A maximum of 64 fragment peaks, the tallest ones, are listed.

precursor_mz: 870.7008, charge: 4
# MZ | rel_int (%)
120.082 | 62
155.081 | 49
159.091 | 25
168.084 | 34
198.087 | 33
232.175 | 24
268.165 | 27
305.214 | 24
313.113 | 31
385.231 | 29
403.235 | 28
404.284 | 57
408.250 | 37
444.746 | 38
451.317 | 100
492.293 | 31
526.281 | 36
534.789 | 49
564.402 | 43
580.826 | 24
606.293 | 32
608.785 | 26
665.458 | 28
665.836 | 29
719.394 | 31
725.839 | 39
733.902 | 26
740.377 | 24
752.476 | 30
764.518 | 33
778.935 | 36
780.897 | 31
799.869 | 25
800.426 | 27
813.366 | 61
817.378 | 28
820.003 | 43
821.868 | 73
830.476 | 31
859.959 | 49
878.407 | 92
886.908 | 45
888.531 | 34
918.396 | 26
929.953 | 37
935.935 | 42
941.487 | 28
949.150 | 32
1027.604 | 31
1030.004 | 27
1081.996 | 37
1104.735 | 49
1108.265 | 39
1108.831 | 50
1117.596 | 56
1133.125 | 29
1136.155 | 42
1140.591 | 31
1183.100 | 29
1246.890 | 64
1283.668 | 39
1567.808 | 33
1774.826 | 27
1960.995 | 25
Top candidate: (+304.21)-EGHLFYC(+57.02)TC(+57.02)STLPGLLQSMDLSTLK(+304.21)
Probability: 90%
Molecular formula: C141[13C]14H249N33[15N]4O46S3; Mass error: -1.6 ppm; Explained intensity: 26%; Backbone bonds with an ion: 8 of 24; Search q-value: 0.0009; Protein match: Isoform 2 of UDP-N-acetylglucosamine transferase subunit ALG13 (ALG13, Q9NP73-2); Neutral mass: 3478.774 Da; Stretches of unproven order: E1-F5, T8-P13, G14-L21
Peak assignments: y1 451.317 | b12-H2O^2 878.407 | b11-H2O^2 821.868 | immonium F 120.082 | y2 564.402 | b13^2 935.935 | b5^2 444.746 | b6^2 526.281 | b7^2 606.293 | y4 752.476 | y3 665.458 | internal LPG 268.165 | whole tag 305.214

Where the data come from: The sample was obtained from Homo sapiens. Peptides were generated by digestion with trypsin. Measured on Orbitrap Astral (HCD).